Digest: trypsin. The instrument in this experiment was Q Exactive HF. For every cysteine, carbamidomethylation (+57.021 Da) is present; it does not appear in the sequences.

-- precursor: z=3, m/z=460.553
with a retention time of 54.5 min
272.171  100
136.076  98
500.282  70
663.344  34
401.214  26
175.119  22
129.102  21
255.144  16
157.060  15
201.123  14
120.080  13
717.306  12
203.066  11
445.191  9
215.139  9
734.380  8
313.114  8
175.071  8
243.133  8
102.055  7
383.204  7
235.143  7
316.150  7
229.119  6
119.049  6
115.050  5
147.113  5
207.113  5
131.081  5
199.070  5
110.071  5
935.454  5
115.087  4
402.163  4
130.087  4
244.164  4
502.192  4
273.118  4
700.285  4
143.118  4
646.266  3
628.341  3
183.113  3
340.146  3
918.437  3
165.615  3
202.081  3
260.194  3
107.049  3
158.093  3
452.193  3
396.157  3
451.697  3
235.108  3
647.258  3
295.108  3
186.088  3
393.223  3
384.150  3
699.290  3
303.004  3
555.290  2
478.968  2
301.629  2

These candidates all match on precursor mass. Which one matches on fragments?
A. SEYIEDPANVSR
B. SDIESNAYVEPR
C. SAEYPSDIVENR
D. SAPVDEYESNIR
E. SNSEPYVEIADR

B
b and y ions matched to peaks: 1 for A, 12 for B, 1 for C, 1 for D and 2 for E.

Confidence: near certain
Interpreted peaks: 102.06 [imm. E]; 136.08 [imm. Y]; 158.09 [y1-NH3+]; 175.07 [a2+]; 175.12 [y1+]; 186.09 [internal-NA]; 201.12 [internal-DI-CO]; 202.08 [internal-SN]; 203.07 [b2+]; 207.11 [internal-AY-CO]; 215.14 [internal-IE-CO]; 229.12 [internal-DI]; 235.11 [internal-AY]; 243.13 [internal-IE]; 255.14 [y2-NH3+]; 272.17 [y2+]; 273.12 [internal-SNA]; 316.15 [b3+]; 383.20 [y3-H2O+]; 401.21 [y3+]; 402.16 [internal-ESNA]; 445.19 [b4+]; 500.28 [y4+]; 646.27 [b6+]; 663.34 [y5+]; 699.29 [b7-H2O+]; 717.31 [b7+]; 734.38 [y6+]; 918.44 [y8-NH3+]; 935.45 [y8+]